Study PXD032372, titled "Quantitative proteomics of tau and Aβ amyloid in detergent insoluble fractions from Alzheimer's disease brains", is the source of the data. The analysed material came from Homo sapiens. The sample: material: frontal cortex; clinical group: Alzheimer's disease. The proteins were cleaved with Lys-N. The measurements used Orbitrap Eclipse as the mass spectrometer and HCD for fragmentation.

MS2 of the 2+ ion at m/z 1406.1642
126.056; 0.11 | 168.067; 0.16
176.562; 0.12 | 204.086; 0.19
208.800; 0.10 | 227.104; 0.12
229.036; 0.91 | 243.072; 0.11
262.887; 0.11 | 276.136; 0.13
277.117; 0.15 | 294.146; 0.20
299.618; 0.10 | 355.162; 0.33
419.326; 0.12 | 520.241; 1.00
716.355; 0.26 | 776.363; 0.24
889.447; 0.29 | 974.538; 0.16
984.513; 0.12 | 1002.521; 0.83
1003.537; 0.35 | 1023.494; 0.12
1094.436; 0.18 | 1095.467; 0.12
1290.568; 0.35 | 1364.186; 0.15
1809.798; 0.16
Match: KSSEMNVLIPTEGGDFNEFPVPEQF
Confidence: 0.90
Molecular formula: C126H187N29O42S | Matched intensity: 55% | Bonds covered: 6 of 24 | Source protein: Adenylyl cyclase-associated protein 1 (CAP1, Q01518) | Organism: Homo sapiens | Residues whose order the peaks leave open: K1-V7, P10-F19, P20-V21, P22-E23, Q24-F25
Explained peaks:
126.056; 0.11 <?> | 168.067; 0.16 <?>
176.562; 0.12 <?> | 204.086; 0.19 <?>
208.800; 0.10 <?> | 227.104; 0.12 <internal PE>
229.036; 0.91 <?> | 243.072; 0.11 <?>
262.887; 0.11 <?> | 276.136; 0.13 <y(2)-H2O>
277.117; 0.15 <y(2)-NH3> | 294.146; 0.20 <y(2)>
299.618; 0.10 <?> | 355.162; 0.33 <internal PEQ>
419.326; 0.12 <?> | 520.241; 1.00 <y(4)>
716.355; 0.26 <y(6)> | 776.363; 0.24 <b(7)>
889.447; 0.29 <b(8)> | 974.538; 0.16 <a(9)>
984.513; 0.12 <b(9)-H2O> | 1002.521; 0.83 <b(9)>
1003.537; 0.35 <?> | 1023.494; 0.12 <?>
1094.436; 0.18 <?> | 1095.467; 0.12 <?>
1290.568; 0.35 <?> | 1364.186; 0.15 <?>
1809.798; 0.16 <y(16)>